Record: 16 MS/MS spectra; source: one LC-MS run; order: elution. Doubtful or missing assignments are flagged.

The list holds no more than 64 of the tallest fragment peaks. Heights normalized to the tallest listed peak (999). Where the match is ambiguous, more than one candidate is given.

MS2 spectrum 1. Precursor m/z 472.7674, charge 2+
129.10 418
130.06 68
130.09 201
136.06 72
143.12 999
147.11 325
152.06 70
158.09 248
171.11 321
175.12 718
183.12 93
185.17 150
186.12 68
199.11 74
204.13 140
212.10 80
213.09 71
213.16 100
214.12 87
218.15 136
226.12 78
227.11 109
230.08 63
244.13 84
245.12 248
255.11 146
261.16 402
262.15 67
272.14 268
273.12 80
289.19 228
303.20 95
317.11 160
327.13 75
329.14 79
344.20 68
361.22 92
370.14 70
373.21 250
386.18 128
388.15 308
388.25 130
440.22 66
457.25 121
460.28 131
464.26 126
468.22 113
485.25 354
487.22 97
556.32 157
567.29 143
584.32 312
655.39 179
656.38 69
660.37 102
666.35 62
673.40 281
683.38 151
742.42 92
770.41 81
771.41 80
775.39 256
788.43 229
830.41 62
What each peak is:
mz,ion
175.12,y1
262.15,y2
361.22,y3
460.28,y4
673.40,y6
788.43,y7
272.14,b2
386.18,b3
485.25,b4
584.32,b5
683.38,b6
770.41,b7
158.09,y1-NH3
245.12,y2-NH3
344.20,y3-NH3
655.39,y6-H2O
771.41,y7-NH3
255.11,b2-NH3
468.22,b4-NH3
567.29,b5-NH3
457.25,a4
556.32,a5
742.42,a7
464.26,prec-NH3++
329.14,internal-N[Deamidated]NV
Candidate: RN[Deamidated]NVVVSR (very high, 99%)
Molecular formula: C38H69N15O13

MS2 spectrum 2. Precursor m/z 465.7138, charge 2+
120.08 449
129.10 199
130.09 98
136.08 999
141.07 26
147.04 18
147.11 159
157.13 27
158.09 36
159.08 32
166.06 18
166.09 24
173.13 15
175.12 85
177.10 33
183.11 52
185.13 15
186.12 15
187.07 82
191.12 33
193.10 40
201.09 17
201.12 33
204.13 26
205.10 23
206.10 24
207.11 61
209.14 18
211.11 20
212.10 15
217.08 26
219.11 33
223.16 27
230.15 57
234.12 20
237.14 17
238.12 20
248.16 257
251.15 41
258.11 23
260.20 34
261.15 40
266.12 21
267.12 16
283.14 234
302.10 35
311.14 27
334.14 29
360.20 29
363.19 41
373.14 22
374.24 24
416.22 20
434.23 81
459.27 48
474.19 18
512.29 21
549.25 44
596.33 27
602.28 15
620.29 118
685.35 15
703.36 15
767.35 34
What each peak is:
mz,ion
147.11,y1
248.16,y2
363.19,y3
434.23,y4
549.25,y5
620.29,y6
767.35,y7
311.14,b2
129.10,y1-H2O
130.09,y1-NH3
230.15,y2-H2O
416.22,y4-H2O
266.12,y5-H2O++
602.28,y6-H2O
283.14,a2
159.08,internal-AD-CO
187.07,internal-AD
191.12,internal-FA-CO
217.08,internal-DT
219.11,internal-FA
258.11,internal-ADA
302.10,internal-DAD
334.14,internal-FAD
373.14,internal-ADAD
120.08,immonium F
136.08,immonium Y
Candidate: YFADADTK (very high, 99%)
Molecular formula: C42H59N9O15

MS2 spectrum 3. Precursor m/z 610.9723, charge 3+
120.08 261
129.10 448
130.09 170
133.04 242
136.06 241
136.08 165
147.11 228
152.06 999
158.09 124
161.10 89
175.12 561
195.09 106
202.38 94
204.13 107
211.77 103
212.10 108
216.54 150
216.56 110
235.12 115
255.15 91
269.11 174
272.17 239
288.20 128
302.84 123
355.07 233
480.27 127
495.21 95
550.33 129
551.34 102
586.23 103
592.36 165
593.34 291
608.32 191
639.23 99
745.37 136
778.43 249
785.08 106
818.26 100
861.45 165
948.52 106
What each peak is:
mz,ion
175.12,y1
272.17,y2
480.27,y4
608.32,y5
778.43,y7
948.52,y9
158.09,y1-NH3
255.15,y2-NH3
133.04,immonium C(cam)
Candidate: AAC[Carbamidomethyl]SEVHQAVGLQAHPR (high, 90%)
Molecular formula: C76H123N27O24S

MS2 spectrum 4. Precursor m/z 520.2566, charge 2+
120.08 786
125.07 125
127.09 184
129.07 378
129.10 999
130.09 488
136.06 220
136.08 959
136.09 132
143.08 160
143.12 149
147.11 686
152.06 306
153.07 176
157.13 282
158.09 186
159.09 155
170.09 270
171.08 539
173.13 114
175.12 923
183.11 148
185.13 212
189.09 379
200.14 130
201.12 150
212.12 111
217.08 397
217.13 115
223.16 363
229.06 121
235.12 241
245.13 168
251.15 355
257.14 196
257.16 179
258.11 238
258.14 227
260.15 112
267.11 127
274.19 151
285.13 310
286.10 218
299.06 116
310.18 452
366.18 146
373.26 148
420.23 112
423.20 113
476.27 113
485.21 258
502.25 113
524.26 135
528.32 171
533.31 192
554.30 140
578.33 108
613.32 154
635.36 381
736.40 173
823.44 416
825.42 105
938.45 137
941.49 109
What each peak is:
mz,ion
175.12,y1
274.19,y2
373.26,y3
635.36,y5
736.40,y6
823.44,y7
938.45,y8
217.08,b2
158.09,y1-NH3
257.16,y2-NH3
286.10,b3-H2O
189.09,a2
120.08,immonium F
Candidate: TDSTDFVVR (very high, 99%)
Molecular formula: C44H70N12O17

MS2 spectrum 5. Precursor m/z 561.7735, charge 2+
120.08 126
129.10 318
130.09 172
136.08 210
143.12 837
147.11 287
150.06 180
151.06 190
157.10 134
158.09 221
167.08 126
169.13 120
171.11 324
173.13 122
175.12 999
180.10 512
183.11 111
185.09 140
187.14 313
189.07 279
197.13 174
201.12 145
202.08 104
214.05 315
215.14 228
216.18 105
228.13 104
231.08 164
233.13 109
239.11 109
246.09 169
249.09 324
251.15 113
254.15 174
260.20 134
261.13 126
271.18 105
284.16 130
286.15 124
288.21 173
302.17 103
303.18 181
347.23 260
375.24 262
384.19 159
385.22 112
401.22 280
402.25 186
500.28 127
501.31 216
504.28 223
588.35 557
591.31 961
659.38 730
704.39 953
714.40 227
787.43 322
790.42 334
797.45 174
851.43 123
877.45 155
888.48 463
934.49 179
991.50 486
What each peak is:
mz,ion
175.12,y1
303.18,y3
402.25,y4
501.31,y5
588.35,y6
659.38,y7
790.42,y8
877.45,y9
934.49,y10
991.50,y11
189.07,b2
246.09,b3
158.09,y1-NH3
286.15,y3-NH3
385.22,y4-NH3
202.08,internal-GGS
228.13,internal-VGA
Candidate: MGGSMASVVGAR (very high, 99%)
Molecular formula: C44H79N15O15S2

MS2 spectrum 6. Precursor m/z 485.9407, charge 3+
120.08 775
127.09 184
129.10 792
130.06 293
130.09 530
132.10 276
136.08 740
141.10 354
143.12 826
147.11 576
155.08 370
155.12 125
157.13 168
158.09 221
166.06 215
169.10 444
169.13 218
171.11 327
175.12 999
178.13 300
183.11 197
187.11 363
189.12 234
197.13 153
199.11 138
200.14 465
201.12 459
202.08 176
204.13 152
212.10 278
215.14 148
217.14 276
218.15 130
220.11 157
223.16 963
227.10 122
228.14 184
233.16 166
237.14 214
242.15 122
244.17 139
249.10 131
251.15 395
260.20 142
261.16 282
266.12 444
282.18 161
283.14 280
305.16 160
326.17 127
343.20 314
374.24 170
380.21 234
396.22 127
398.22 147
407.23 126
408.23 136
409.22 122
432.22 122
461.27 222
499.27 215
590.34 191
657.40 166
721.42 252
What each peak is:
mz,ion
132.10,y1
189.12,y2
343.20,y4
266.12,b2
590.34,b5
171.11,y2-H2O
228.14,y3-H2O
249.10,b2-NH3
237.14,b4-H2O++
Candidate: HQKPVPALNQPGGI (moderate, 80%)

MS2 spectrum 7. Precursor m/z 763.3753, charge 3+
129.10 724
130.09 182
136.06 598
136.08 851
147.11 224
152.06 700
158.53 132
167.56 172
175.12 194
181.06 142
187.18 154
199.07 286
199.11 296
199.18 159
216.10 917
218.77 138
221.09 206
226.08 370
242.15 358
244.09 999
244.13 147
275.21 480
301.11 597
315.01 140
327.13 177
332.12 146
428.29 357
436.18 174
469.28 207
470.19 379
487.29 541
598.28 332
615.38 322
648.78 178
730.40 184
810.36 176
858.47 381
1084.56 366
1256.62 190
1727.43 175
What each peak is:
mz,ion
147.11,y1
275.21,y2
487.29,y4
615.38,y5
858.47,y8
1084.56,y10
244.09,b2
301.11,b3
129.10,y1-H2O
130.09,y1-NH3
469.28,y4-H2O
226.08,b2-H2O
216.10,a2
221.09,internal-GY
242.15,internal-LQ
244.13,internal-DK
470.19,internal-PEGAD
598.28,internal-PEGADK
136.08,immonium Y
Candidate: NEGYLQSQLGNPEGADKPN[Deamidated]KK (high, 90%)
Molecular formula: C97H154N28O36

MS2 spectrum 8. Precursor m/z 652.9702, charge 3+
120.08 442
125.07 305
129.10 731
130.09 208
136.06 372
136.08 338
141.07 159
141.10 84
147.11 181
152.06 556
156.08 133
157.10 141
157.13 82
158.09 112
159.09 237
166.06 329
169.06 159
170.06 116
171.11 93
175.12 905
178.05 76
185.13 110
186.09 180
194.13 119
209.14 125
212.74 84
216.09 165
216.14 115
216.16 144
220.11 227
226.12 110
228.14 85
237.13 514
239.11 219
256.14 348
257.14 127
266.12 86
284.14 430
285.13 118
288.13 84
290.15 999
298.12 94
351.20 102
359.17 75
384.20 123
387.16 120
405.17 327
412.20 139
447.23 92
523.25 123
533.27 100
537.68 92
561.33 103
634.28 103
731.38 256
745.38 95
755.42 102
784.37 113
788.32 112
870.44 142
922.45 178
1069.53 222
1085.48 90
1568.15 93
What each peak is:
mz,ion
175.12,y1
290.15,y2
405.17,y3
533.27,y4
784.37,y6
186.09,b2
387.16,y3-H2O
169.06,b2-NH3
266.12,b3-NH3
158.09,a2
412.20,internal-PWQ
120.08,immonium F
159.09,immonium W
Candidate: ANPWQQFAETHNKN[Deamidated]DR (high, 90%)
Molecular formula: C84H121N27O28

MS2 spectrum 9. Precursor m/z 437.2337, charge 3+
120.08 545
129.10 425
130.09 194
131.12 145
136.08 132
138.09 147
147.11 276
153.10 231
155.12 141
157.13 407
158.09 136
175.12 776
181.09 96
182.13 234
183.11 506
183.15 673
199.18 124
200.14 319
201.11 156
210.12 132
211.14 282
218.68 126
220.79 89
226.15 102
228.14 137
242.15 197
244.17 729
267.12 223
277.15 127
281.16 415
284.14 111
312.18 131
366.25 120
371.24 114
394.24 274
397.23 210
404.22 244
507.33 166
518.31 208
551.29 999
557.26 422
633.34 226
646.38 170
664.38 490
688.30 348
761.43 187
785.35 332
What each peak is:
mz,ion
175.12,y1
312.18,y2
557.26,y4
688.30,y5
785.35,y6
228.14,b2
158.09,y1-NH3
210.12,b2-H2O
281.16,b3-H2O
394.24,b4-H2O
507.33,b5-H2O
200.14,a2
Candidate: QVAILPMNMHR (very high, 99%)
Molecular formula: C56H96N18O14S2

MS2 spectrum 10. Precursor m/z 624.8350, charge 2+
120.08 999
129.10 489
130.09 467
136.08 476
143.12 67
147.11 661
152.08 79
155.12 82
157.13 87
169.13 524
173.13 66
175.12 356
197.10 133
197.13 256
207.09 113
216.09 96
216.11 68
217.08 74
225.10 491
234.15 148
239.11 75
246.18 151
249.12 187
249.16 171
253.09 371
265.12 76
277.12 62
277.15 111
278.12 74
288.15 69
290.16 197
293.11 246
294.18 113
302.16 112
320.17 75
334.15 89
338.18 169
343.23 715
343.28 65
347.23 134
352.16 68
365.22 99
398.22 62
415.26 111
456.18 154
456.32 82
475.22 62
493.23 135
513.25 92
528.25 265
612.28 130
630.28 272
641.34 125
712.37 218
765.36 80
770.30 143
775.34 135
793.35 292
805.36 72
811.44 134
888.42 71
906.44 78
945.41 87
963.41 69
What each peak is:
mz,ion
147.11,y1
246.18,y2
343.23,y3
456.32,y4
225.10,b2
338.18,b3
630.28,b5
793.35,b6
906.44,b7
129.10,y1-H2O
130.09,y1-NH3
207.09,b2-H2O
320.17,b3-H2O
612.28,b5-H2O
775.34,b6-H2O
888.42,b7-H2O
197.10,a2
456.18,internal-YEY
493.23,internal-SIYE
136.08,immonium Y
Candidate: HSIYEYLPVK (very high, 99%)
Molecular formula: C60H89N13O16

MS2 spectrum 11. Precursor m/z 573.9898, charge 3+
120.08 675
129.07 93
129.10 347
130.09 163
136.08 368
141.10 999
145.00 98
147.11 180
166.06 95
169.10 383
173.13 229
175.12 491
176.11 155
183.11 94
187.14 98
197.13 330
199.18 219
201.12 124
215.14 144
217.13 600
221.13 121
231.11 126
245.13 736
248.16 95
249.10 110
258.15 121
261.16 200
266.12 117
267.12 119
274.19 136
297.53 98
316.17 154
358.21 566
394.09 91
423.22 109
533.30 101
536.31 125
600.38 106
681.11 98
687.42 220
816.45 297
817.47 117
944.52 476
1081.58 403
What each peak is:
mz,ion
175.12,y1
274.19,y2
600.38,y5
687.42,y6
816.45,y7
944.52,y8
1081.58,y9
169.10,b2
141.10,a2
316.17,internal-APF
358.21,internal-PFL
120.08,immonium F
Candidate: PAPFLIHQESNVIVR (very high, 99%)
Molecular formula: C79H126N22O21

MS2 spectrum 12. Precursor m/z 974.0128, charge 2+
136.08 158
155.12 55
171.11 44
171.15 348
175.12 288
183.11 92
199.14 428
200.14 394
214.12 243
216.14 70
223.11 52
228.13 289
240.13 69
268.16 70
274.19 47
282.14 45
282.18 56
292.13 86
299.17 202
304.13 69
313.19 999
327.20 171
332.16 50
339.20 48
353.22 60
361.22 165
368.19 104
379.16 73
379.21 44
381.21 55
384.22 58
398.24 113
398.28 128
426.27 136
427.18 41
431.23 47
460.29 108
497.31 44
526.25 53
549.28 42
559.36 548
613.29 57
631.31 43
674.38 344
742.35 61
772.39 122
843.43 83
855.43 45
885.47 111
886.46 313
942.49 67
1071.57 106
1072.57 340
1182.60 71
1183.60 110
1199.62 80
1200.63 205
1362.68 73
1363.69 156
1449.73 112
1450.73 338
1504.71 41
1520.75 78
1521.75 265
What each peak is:
mz,ion
175.12,y1
274.19,y2
361.22,y3
460.29,y4
559.36,y5
674.38,y6
886.46,y8
1072.57,y10
1200.63,y11
1363.69,y12
1450.73,y13
1521.75,y14
199.14,b2
313.19,b3
426.27,b4
497.31,b5
772.39,y7-NH3
1183.60,y11-NH3
1504.71,y14-NH3
171.15,a2
398.28,a4
200.14,internal-NI-CO
214.12,internal-VN
228.13,internal-NI
292.13,internal-YQ
299.17,internal-NIA
327.20,internal-VNI
379.16,internal-SYQ
427.18,internal-PN[Deamidated]DV
526.25,internal-PN[Deamidated]DVV
613.29,internal-PN[Deamidated]DVVS
136.08,immonium Y
Candidate: VVNIASYQVSPN[Deamidated]DVVSVR (very high, 98%)
Molecular formula: C85H139N23O29

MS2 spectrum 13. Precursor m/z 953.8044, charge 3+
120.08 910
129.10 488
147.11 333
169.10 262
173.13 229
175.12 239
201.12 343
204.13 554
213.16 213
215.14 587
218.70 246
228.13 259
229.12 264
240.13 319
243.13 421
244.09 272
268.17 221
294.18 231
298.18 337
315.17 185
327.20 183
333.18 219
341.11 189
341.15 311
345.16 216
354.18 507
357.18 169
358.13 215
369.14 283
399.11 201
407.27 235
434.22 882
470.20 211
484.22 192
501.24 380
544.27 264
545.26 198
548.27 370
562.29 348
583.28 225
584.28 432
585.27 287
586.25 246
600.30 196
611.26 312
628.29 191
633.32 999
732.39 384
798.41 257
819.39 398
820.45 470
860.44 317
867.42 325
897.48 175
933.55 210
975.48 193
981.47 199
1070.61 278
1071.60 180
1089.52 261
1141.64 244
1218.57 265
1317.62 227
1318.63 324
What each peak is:
mz,ion
147.11,y1
204.13,y2
333.18,y3
434.22,y4
562.29,y5
633.32,y6
732.39,y7
860.44,y8
975.48,y9
1089.52,y10
545.26,y10++
1218.57,y11
1317.62,y12
243.13,b2
357.18,b3
628.29,b6
867.42,b9
981.47,b10
129.10,y1-H2O
315.17,y3-H2O
544.27,y5-H2O
611.26,b6-NH3
215.14,a2
169.10,internal-PA
173.13,internal-TV-CO
201.12,internal-TV
228.13,internal-QV
229.12,internal-VE
240.13,internal-PAA
244.09,internal-EN
268.17,internal-VPA
354.18,internal-PAAN
358.13,internal-NDQ
120.08,immonium F
1318.63,y12 13C
Candidate: IENN[Deamidated]GVPAANFTLTVVENDQVAQTEGK (high, 95%)
Molecular formula: C122H195N33O46

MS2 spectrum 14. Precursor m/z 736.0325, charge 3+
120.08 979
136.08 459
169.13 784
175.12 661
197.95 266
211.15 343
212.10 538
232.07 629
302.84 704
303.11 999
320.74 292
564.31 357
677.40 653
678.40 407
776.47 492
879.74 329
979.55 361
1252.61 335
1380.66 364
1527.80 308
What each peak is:
mz,ion
175.12,y1
564.31,y4
677.40,y5
776.47,y6
232.07,b2
303.11,b3
212.10,internal-NP
120.08,immonium F
Candidate: AC[Carbamidomethyl]AITNPVQGSESDVIEIFR (high, 90%)
Molecular formula: C94H152N26O33S

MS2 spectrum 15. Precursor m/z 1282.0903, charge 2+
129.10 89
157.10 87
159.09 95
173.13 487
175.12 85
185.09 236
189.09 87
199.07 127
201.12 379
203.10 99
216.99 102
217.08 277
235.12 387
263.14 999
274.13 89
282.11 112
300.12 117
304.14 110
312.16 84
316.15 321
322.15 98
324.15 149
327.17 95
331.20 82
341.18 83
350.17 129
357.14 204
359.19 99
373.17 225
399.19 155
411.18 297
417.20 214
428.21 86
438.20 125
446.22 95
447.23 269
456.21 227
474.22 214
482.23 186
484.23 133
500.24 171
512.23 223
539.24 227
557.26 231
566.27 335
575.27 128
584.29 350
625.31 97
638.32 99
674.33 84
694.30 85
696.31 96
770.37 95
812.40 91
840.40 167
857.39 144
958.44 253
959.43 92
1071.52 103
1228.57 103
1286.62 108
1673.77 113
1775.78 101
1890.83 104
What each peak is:
mz,ion
263.14,y2
350.17,y3
447.23,y4
584.29,y5
770.37,y6
857.39,y7
958.44,y8
1071.52,y9
1286.62,y11
1673.77,y15
201.12,b2
316.15,b3
417.20,b4
575.27,b6
674.33,b7
566.27,y5-H2O
399.19,b4-H2O
500.24,b5-H2O
557.26,b6-H2O
173.13,a2
129.10,internal-GV-CO
157.10,internal-GV
185.09,internal-PS
189.09,internal-TS
199.07,internal-DT-H2O
203.10,internal-TT
217.08,internal-DT
235.12,internal-HP
304.14,internal-HPS-H2O
322.15,internal-HPS
324.15,internal-WH
359.19,internal-TTGV
373.17,internal-TGVD
411.18,internal-SWH
512.23,internal-TSWH
159.09,immonium W
Candidate: SLDTTGVDTGGC[Carbamidomethyl]INTLTSWHPSPF (very high, 99%)
Molecular formula: C111H167N29O39S

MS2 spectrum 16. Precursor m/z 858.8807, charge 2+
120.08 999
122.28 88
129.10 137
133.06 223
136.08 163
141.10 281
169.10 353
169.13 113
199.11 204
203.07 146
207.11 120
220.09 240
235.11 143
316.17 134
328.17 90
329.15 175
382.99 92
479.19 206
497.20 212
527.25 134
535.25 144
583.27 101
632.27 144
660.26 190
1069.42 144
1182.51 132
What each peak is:
mz,ion
133.06,y1
220.09,y2
535.25,y5
497.20,b4
660.26,b5
1069.42,b8
1182.51,b9
203.07,y2-NH3
479.19,b4-H2O
632.27,a5
141.10,internal-PA-CO
169.10,internal-PA
207.11,internal-FS-CO
235.11,internal-FS
120.08,immonium F
136.08,immonium Y
Candidate: ETEHYFFDLPAFSN (high, 90%)
Molecular formula: C81H105N17O25

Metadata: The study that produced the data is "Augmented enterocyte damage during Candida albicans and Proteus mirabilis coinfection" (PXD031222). The study's record names Candida albicans and Proteus mirabilis HI4320. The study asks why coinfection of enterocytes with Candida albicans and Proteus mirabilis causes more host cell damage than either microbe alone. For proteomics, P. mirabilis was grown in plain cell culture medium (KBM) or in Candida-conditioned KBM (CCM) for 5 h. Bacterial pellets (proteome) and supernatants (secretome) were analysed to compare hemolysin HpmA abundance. The sample: strain: HI4320; medium: KBM cell culture medium; treatment: none (unconditioned medium); time: 5 h. Digestion protease: trypsin. Instrument: Q Exactive HF.